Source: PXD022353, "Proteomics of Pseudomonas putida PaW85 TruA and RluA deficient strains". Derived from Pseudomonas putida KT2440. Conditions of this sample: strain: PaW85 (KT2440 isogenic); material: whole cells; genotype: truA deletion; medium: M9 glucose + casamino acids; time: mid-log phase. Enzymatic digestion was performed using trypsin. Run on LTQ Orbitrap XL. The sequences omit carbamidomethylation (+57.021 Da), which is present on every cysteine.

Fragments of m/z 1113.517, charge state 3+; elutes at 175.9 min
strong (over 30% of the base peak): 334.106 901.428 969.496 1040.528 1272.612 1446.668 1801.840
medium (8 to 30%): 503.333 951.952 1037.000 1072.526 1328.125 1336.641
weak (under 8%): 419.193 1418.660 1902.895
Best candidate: MSDLGYQSNAQAGLTPCYNNLASYTDSLRK
ID confidence: fairly confident
Mods: only the fixed ones
From protein: Glutamate--cysteine ligase (gshA, Q88R90)
Organism: Pseudomonas putida
Measured neutral mass: 3337.529 Da
Residues whose order the peaks leave open: M1-D3, G5-Y6, S8-Q11, G13-L14, P16-L21, S23-D26, S27-K30
Fragment assignments: 503.33 (y4); 969.50 (y8); 1040.53 (y9); 1801.84 (y15); 901.43 (y15 2+); 1902.90 (y16); 951.95 (y16 2+); 1037.00 (y18 2+); 1072.53 (y19 2+); 1272.61 (y23 2+); 1336.64 (y24 2+); 1446.67 (y26 2+); 334.11 (b3); 1328.13 (y24-NH3 2+); 1418.66 (b14-H2O)